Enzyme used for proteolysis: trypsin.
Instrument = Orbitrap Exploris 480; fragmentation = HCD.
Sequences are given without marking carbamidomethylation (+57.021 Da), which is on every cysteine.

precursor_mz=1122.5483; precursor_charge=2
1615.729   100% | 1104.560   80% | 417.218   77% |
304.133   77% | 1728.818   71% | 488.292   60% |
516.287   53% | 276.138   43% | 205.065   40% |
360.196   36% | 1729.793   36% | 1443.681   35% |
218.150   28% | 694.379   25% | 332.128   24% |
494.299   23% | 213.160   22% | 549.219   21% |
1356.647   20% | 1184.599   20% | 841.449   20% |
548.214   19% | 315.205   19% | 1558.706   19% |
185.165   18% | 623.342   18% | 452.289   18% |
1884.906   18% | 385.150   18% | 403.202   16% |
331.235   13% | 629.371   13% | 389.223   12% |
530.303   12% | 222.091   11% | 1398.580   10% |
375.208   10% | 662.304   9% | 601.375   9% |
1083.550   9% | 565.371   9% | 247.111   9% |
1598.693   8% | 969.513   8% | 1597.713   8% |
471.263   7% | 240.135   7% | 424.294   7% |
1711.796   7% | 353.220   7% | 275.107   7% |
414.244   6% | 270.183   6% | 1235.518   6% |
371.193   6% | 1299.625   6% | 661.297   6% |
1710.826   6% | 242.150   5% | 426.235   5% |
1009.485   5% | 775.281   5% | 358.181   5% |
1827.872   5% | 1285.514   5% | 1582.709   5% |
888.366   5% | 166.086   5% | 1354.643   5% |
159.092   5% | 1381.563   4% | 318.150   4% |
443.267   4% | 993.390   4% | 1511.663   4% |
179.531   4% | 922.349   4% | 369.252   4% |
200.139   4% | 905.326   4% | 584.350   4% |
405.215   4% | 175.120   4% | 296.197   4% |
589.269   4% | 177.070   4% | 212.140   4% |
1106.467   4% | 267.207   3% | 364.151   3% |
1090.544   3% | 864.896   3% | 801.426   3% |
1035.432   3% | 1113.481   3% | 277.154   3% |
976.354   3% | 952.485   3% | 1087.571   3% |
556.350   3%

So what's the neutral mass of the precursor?
By the relation M = (m/z − 1.00728) × 2, M is 2243.082 Da.

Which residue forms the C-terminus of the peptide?
Lysine, K.

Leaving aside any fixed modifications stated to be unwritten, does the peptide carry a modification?
Yes. Reportable: oxidation on M3.

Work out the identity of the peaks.
218.150 → y2 +AK
331.235 → y3 +I
494.299 → y4 +Y
623.342 → y5 +E
694.379 → y6 +A
841.449 → y7 +F
969.513 → y8 +Q
1083.550 → y9 +N
1184.599 → y10 +T
1299.625 → y11 +D
1356.647 → y12 +G
1443.681 → y13 +S
1558.706 → y14 +D
1615.729 → y15 +G
1728.818 → y16 +I
1827.872 → y17 +V
1884.906 → y18 +G
213.160 → b2 +LV
360.196 → b3 +M(+15.99)
417.218 → b4 +G
516.287 → b5 +V
629.371 → b6 +I
801.426 → b8 +GD
200.139 → y2-H2O
952.485 → y8-NH3
1597.713 → y15-H2O
1598.693 → y15-NH3
1711.796 → y16-NH3
296.197 → b3-CH4SO
353.220 → b4-CH4SO
452.289 → b5-CH4SO
565.371 → b6-CH4SO
185.165 → a2
389.223 → a4
488.292 → a5
601.375 → a6
1090.544 → p-CH4SO++
177.070 → internal M(+15.99)G-CO
205.065 → internal M(+15.99)G
247.111 → internal VM(+15.99)
270.183 → internal GVI
277.154 → internal YI
304.133 → internal VM(+15.99)G
364.151 → internal AEY
403.202 → internal VM(+15.99)GV

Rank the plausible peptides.
1) LVM(+15.99)GVIGDSGDTNQFAEYIAK, confident

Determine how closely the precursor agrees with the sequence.
Calculated m/z: 1122.5463; error: +1.8 ppm.

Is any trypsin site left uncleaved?
Missed sites: 0.

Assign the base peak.
m/z 1615.729 corresponds to y15, i.e. the last 15 residues (GDSGDTNQFAEYIAK), charge 1+.

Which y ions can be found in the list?
y2, y3, y4, y5, y6, y7, y8, y9, y10, y11, y12, y13, y14, y15, y16, y17 and y18.